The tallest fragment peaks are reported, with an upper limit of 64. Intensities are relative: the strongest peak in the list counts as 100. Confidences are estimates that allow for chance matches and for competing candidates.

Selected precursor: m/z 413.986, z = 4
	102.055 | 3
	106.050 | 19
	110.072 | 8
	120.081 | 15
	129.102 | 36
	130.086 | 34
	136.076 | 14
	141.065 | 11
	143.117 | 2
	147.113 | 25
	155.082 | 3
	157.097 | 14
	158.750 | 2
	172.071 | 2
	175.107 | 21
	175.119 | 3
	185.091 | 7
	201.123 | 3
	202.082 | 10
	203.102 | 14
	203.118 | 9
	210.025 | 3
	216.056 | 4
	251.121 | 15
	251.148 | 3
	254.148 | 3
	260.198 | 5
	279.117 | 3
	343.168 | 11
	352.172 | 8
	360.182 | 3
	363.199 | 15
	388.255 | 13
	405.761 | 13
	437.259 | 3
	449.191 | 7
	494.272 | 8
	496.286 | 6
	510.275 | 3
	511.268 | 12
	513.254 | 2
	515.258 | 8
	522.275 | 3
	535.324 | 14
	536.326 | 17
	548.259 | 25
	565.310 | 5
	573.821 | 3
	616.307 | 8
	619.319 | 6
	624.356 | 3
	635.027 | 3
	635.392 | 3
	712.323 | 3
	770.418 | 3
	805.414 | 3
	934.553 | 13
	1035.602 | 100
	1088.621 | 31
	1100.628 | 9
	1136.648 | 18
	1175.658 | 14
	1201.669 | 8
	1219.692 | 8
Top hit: HLSVGAPGVVTITHHK
Confidence in the match: secure
Elemental formula: C74H121N23O20
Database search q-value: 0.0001
Taxon: Homo sapiens
Neutral mass: 1651.915 Da
Residues the ladder does not order: H1-L2, S3-V4, V9-I12, T13-H15
Annotated peaks: 147.113 [y1] | 522.275 [y4] | 934.553 [y8] | 496.286 [y9++] | 1088.621 [y10] | 251.148 [b2] | 437.259 [b4] | 494.272 [b5] | 565.310 [b6] | 129.102 [y1-H2O] | 130.086 [y1-NH3] | 110.072 [H immonium]

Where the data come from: The specimen is from Homo sapiens. Digestion: trypsin. Spectra were acquired on Q Exactive Plus. Fragment peaks have been charge-reduced to 1+ wherever their charge could be determined.